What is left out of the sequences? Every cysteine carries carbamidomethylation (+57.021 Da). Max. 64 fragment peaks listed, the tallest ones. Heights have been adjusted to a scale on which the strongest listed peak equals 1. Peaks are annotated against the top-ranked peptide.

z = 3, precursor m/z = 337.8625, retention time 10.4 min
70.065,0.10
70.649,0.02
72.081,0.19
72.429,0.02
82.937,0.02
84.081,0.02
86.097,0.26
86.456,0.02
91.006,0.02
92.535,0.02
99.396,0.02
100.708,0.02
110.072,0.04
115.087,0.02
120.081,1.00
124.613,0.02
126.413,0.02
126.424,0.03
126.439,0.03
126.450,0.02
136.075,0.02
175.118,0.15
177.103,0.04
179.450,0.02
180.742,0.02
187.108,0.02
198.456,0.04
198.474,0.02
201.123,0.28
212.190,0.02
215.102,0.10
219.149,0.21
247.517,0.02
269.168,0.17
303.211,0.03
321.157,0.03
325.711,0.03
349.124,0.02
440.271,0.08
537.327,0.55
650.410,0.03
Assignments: {"175.118": "y1 +R", "303.211": "y2 +K", "440.271": "y3 +H", "537.327": "y4 +P", "269.168": "y4²⁺", "650.410": "y5 +L", "325.711": "y5²⁺", "219.149": "a2", "187.108": "int. VD-CO", "215.102": "int. VD", "70.065": "imm P", "72.081": "imm V", "84.081": "imm K-NH3", "86.097": "imm L/I", "110.072": "imm H", "120.081": "imm F"}
Suggested sequence: FVDLPHKR
Probability: 99%
Chemical formula: C47H74N14O11 | Calculated mass: 1010.5661 Da | Mass error: -0.5 ppm | Share of listed intensity explained: 79% | Bonds covered: 5 of 7 | From protein: Acyltransferase MbtK/IucB-like conserved domain-containing protein (SMACR_07440, A0A8S8ZIL9) | Residues: 405-412 | Species: Sordaria macrospora | Order taken from the database: F1-D3

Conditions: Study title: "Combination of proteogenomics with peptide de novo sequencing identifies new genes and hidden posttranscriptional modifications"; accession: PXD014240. The sample derives from Sordaria macrospora. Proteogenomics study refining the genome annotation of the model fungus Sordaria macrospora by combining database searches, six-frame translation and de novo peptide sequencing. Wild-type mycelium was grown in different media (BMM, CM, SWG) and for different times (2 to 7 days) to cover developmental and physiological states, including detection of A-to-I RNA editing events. The sample: strain: R19027 (wild type); genotype: wild type; genome: PRJNA391581; material: mycelium; time: 7 days; medium: BMM liquid medium; method: trypsin digestion, pH 8. Digested with trypsin.